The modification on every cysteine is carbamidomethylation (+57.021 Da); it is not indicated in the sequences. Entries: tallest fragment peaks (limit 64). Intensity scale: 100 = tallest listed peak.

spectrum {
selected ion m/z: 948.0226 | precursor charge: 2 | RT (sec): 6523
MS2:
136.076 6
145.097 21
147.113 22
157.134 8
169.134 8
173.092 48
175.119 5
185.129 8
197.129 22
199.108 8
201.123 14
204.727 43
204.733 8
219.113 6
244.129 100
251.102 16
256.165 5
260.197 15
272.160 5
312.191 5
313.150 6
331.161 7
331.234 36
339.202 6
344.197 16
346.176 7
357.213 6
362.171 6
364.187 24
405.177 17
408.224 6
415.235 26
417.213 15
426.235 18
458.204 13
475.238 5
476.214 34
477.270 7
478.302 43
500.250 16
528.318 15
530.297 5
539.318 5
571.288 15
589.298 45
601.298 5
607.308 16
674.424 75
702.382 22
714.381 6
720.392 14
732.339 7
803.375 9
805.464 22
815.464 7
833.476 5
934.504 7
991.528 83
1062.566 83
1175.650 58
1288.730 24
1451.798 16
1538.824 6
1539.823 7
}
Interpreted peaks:
m/z 147.113: y1
m/z 260.197: y2
m/z 331.234: y3
m/z 478.302: y4
m/z 674.424: y6
m/z 805.464: y7
m/z 934.504: y8
m/z 991.528: y9
m/z 1062.566: y10
m/z 1175.650: y11
m/z 1288.730: y12
m/z 1451.798: y13
m/z 1538.824: y14
m/z 173.092: b2
m/z 244.129: b3
m/z 357.213: b4
m/z 607.308: b6
m/z 720.392: b7
m/z 833.476: b8
m/z 339.202: b4-H2O
m/z 426.235: b5-H2O
m/z 589.298: b6-H2O
m/z 702.382: b7-H2O
m/z 815.464: b8-H2O
m/z 145.097: a2
m/z 157.134: int. AL-CO
m/z 169.134: int. PV-CO
m/z 185.129: int. AL
m/z 197.129: int. PV
m/z 201.123: int. LS
m/z 219.113: int. FA
m/z 251.102: int. SY
m/z 256.165: int. AAL
m/z 272.160: int. ALS
m/z 344.197: int. PVF
m/z 346.176: int. LSY-H2O
m/z 364.187: int. LSY
m/z 415.235: int. PVFA
m/z 475.238: int. MPVF
m/z 477.270: int. LSYL
m/z 528.318: int. PVFAL
m/z 136.076: immonium Y
m/z 1539.823: y14 iso1
ID: TAALSYLIAGEMPVFALK
Match probability: 99%
Mods: none; Formula: C89H143N19O24S; Monoisotopic mass: 1894.0274 Da; Precursor error: +1.7 ppm; Bonds covered: 15 of 17; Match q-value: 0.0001; Precursor neutral mass: 1894.031 Da; Residues whose order the peaks leave open: T1-A2, P13-V14

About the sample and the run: Protease used: trypsin. Instrument used: Q Exactive.